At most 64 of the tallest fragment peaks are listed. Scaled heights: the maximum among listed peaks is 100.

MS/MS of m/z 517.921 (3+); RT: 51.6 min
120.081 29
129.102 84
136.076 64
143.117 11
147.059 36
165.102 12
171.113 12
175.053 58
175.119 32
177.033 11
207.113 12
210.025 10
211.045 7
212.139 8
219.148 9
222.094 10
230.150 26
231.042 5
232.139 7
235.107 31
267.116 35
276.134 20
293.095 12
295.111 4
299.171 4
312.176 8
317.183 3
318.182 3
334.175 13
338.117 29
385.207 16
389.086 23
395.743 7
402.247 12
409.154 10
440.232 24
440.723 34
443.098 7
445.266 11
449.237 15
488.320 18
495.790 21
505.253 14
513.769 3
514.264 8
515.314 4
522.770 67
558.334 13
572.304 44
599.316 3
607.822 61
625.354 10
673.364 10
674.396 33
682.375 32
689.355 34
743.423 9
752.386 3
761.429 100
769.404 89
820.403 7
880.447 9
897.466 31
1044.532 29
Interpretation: [Carbamyl]-MYAVFQSGGKQHR
Confidence in the match: 90%
PTMs: carbamylation on the N-terminus | Molecular formula: C67H102N22O19S | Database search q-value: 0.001 | Stretches of unproven order: G9-K10
Fragment ions: 120.081 is imm F; 136.076 is imm Y; 143.117 is int AV-28; 147.059 is a(1); 171.113 is int AV; 175.053 is b(1); 175.119 is y(1); 207.113 is int YA-28; 235.107 is int YA; 276.134 is int FQ; 312.176 is y(2); 318.182 is int AVF; 334.175 is int YAV; 338.117 is b(2); 385.207 is y(7)^2+; 409.154 is b(3); 440.232 is y(3); 440.723 is y(8)-17^2+; 449.237 is y(8)^2+; 513.769 is y(9)-18^2+; 522.770 is y(9)^2+; 572.304 is y(10)^2+; 607.822 is y(11)^2+; 625.354 is y(5); 682.375 is y(6); 689.355 is y(12)^2+; 752.386 is y(7)-17; 769.404 is y(7); 897.466 is y(8); 1044.532 is y(9)

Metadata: Peptides were produced with trypsin as the protease. Instrument used: Q Exactive Plus.